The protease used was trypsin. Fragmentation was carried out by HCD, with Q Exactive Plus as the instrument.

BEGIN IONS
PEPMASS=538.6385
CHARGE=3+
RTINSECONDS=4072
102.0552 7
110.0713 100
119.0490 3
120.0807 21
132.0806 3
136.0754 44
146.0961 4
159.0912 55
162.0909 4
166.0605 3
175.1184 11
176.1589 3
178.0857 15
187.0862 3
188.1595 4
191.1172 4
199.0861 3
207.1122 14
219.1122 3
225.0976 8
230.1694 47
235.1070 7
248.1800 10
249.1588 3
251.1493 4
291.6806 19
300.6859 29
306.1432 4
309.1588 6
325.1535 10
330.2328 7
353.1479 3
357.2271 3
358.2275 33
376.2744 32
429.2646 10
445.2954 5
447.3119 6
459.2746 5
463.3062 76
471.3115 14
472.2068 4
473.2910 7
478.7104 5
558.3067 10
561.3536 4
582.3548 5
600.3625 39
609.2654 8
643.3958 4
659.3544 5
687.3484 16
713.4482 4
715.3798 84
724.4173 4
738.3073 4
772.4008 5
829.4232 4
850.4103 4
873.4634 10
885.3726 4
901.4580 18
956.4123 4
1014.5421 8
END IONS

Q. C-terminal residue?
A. K = lysine.

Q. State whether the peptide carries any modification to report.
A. Yes, specifically a TMT 6/10/11-plex tag on the N-terminus and a TMT 6/10/11-plex tag on K9.

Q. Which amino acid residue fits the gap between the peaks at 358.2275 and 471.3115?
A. The observed gap, 113.0840, agrees with the residue mass of leucine or isoleucine (L/I), 113.0841.

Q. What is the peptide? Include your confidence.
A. (tmt)-QLEDWLHSK(tmt)
Probability correct: 99%
Alternatives: none found

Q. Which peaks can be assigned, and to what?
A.
376.2744  y1
463.3062  y2
300.6859  y3(2+)
713.4482  y4
357.2271  y4(2+)
358.2275  b1
471.3115  b2
715.3798  b4
901.4580  b5
1014.5421  b6
445.2954  y2-H2O
582.3548  y3-H2O
291.6806  y3-H2O(2+)
330.2328  a1
873.4634  a5
225.0976  HS internal
251.1493  LH internal
102.0552  imm(E)
110.0713  imm(H)
159.0912  imm(W)
230.1694  cleaved tag

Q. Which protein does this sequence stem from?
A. DNA repair protein RAD50 (Rad50, P70388), residues 575 to 583.

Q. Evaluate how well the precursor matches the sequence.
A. The theoretical value, m/z 538.6399, yields a relative error of -2.6 ppm.

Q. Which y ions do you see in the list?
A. y1, y2, y3 and y4.